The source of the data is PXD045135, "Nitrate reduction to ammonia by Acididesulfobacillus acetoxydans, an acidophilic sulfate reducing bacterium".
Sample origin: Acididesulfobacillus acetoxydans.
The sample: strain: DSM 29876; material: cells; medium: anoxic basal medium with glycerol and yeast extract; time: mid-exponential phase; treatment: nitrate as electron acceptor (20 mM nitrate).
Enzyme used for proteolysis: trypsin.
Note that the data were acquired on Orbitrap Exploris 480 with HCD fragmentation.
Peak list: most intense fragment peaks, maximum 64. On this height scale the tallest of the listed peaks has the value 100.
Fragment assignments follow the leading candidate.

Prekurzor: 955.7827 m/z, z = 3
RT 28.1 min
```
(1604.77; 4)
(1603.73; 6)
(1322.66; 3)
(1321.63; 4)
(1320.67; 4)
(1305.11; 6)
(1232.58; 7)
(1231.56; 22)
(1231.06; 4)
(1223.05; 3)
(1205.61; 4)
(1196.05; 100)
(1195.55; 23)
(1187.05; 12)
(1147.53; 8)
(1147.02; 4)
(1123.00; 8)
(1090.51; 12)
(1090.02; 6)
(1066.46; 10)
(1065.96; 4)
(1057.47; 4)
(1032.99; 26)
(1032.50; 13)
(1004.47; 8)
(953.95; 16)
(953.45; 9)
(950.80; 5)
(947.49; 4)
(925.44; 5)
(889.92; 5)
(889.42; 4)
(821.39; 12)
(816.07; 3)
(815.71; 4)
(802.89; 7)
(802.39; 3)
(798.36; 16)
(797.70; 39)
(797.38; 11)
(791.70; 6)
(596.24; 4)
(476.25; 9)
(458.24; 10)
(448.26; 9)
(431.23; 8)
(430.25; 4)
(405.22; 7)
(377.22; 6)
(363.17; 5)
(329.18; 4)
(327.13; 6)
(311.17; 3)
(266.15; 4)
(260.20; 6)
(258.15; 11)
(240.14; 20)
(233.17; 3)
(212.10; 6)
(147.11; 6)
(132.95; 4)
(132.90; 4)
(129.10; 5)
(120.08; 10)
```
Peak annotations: {"147.11": "y1 +K", "260.20": "y2 +I", "1205.61": "y10", "1320.67": "y11 +D", "889.42": "y16(2+)", "953.45": "y18(2+) +GA", "1147.02": "y22(2+)", "1195.55": "y23(2+) +P", "1231.06": "y24(2+) +A", "258.15": "b3 +GSL", "405.22": "b4 +F", "476.25": "b5 +A", "802.39": "b8 +PND", "1066.46": "b22(2+)", "129.10": "y1-18", "1187.05": "y23-17(2+)", "240.14": "b3-18", "458.24": "b5-18", "1057.47": "b22-18(2+)", "377.22": "a4", "448.26": "a5", "327.13": "PND internal", "120.08": "Imm-F", "889.92": "y16(2+) 13C", "953.95": "y18(2+) 13C", "1147.53": "y22(2+) 13C"}
Likeliest peptide: GSLFAPNDGTGASSPADDEEGRTMLEIK [90%]
Molecular formula: C119H189N33O47S
Calculated monoisotopic mass: 2864.3134 Da
Mass error: +4.5 ppm
Bond coverage: 12 of 27
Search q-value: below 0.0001